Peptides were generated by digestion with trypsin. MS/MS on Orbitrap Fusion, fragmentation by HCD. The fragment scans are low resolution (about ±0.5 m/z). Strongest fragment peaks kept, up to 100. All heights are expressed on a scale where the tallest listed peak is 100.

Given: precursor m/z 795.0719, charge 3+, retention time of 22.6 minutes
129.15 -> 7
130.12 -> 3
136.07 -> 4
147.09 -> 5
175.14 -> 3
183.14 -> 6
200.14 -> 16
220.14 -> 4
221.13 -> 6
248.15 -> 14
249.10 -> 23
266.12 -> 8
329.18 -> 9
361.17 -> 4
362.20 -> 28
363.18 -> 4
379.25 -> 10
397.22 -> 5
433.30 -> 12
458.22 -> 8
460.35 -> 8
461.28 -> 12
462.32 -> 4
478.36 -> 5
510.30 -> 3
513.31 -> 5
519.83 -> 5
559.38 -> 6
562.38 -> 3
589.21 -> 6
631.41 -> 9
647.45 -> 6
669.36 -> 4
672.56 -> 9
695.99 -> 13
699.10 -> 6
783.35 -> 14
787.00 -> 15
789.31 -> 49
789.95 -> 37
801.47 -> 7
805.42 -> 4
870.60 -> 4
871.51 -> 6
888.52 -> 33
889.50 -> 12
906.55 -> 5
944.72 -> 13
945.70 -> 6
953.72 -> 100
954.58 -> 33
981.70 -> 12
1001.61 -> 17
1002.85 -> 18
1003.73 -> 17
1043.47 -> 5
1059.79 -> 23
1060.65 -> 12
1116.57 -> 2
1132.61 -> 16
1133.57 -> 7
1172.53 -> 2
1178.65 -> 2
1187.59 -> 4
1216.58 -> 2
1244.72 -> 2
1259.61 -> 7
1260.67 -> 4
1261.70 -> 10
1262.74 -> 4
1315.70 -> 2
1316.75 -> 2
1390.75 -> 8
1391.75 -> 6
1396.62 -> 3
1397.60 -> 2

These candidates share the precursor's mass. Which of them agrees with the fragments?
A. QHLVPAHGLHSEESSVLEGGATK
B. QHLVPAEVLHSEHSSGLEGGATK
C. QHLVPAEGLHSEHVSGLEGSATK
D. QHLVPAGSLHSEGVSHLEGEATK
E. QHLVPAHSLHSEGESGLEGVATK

B

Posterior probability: 0.98
Peak annotations: 129.15 = y1-H2O, 147.09 = y1, 248.15 = y2, 249.10 = b2-NH3, 266.12 = b2, 361.17 = b3-H2O, 362.20 = b3-NH3, 363.18 = b3-NH3 13C, 379.25 = b3, 433.30 = y5, 460.35 = b4-H2O, 461.28 = b4-NH3, 462.32 = b4-NH3 13C, 478.36 = b4, 562.38 = y6, 699.10 = y14++, 783.35 = b14++, 789.31 = prec-H2O+++, 801.47 = y9-H2O, 888.52 = y10-H2O, 889.50 = y10-H2O 13C, 906.55 = y10, 944.72 = y19-H2O++, 953.72 = y19++, 1002.85 = y20++, 1043.47 = y11, 1059.79 = y21++ or b21-H2O++, 1172.53 = y12, 1259.61 = y13, 1260.67 = y13 13C, 1396.62 = y14, 1397.60 = y14 13C